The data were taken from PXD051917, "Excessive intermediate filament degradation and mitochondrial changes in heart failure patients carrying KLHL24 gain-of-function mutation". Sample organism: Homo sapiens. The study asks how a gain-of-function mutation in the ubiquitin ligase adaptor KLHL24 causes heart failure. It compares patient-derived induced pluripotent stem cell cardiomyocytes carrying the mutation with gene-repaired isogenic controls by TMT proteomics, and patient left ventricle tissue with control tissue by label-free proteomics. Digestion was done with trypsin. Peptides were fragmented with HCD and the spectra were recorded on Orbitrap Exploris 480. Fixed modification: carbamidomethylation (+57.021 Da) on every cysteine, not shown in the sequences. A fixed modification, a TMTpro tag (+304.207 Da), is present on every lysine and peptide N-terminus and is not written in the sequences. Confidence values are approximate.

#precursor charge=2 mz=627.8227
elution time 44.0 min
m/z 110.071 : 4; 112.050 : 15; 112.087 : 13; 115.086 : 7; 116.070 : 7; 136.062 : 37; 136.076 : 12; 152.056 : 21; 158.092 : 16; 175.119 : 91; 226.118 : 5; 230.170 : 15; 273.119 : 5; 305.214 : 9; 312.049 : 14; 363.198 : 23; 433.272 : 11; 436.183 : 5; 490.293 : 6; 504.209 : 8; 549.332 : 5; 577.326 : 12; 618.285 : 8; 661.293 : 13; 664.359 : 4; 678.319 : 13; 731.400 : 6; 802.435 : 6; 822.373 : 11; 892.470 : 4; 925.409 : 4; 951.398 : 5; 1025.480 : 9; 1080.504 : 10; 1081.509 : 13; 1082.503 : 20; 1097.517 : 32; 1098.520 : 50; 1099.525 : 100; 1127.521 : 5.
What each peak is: 112.087 (imm. R-NH3), 136.076 (imm. Y), 158.092 (y1-NH3+), 175.119 (y1+), 226.118 (PGA internal), 273.119 (y2-NH3+), 305.214 (cleaved tag), 433.272 (b1+), 436.183 (y3-NH3+), 490.293 (b2+), 504.209 (PGAYD internal), 549.332 (a3+), 577.326 (b3+), 661.293 (y6-NH3+), 678.319 (y6+), 731.400 (b5+), 802.435 (b6+), 822.373 (y8+)
Interpretation: QGSPGAYDR (almost certain, 99%)
PTMs: only the fixed ones; Elemental formula: C47[13C]7H84N14[15N]2O18; Calculated mass: 1253.6325 Da; Precursor error: -1.3 ppm; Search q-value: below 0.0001; Species: Homo sapiens; Observed mass: 1253.631 Da; Order not shown by the fragments: P4-G5, Y7-D8